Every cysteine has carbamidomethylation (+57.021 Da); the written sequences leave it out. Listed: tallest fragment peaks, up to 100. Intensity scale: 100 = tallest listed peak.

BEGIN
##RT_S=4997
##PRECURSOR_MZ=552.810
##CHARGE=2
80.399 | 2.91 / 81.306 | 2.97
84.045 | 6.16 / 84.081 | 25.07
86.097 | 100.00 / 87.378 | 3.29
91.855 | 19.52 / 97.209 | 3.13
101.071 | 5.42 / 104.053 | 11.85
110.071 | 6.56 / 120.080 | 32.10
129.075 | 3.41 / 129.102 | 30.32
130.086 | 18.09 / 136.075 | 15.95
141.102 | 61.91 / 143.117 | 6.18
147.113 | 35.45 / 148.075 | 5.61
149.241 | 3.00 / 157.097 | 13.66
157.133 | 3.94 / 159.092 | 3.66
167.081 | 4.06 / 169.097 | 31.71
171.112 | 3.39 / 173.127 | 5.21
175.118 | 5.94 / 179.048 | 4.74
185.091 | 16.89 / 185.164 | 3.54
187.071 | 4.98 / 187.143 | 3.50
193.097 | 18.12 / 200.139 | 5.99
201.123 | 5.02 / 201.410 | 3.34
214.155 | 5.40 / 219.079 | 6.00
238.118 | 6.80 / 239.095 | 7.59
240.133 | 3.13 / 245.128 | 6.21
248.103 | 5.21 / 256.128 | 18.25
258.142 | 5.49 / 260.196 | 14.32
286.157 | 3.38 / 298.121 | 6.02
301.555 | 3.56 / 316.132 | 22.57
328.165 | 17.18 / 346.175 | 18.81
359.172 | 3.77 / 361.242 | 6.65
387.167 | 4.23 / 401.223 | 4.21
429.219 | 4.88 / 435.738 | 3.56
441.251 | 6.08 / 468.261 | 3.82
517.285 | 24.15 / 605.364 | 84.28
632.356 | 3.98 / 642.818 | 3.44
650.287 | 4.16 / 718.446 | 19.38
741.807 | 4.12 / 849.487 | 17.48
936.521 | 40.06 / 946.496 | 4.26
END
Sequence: APSMIPFTIK
Certainty: high
PTMs: none
Molecular formula: C52H85N11O13S
Bond coverage: 8 of 9
Source protein: Vacuolar protein sorting-associated protein IST1 (IST1, P53843)
Position in protein: 2-11
Protein's organism: Saccharomyces cerevisiae
Precursor neutral mass: 1103.605 Da
Explained peaks:
  84.081 imm K-NH3
  86.097 imm L/I
  104.053 imm M
  120.080 imm F
  129.102 y1-H2O
  130.086 y1-NH3
  141.102 a2
  147.113 y1
  157.097 internal PS-CO
  167.081 internal PS-H2O
  169.097 b2
  185.091 internal PS
  219.079 internal SM
  238.118 b3-H2O
  245.128 internal PF
  256.128 b3
  260.196 y2
  298.121 internal PSM-H2O
  316.132 internal PSM
  328.165 internal PFT-H2O
  346.175 internal PFT
  359.172 a4
  361.242 y3
  387.167 b4
  429.219 internal PSMI
  517.285 y9^2
  605.364 y5
  718.446 y6
  849.487 y7
  936.521 y8

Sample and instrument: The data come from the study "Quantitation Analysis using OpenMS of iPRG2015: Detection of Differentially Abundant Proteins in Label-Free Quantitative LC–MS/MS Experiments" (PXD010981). The sample was obtained from Saccharomyces cerevisiae. Experimental condition: strain: S288c (ATCC 204508); material: tryptic digest of whole cells with spiked-in protein digests; spike-in mixture: sample 1. Proteins were digested with trypsin. Tandem mass spectra were obtained on Q Exactive by means of HCD fragmentation.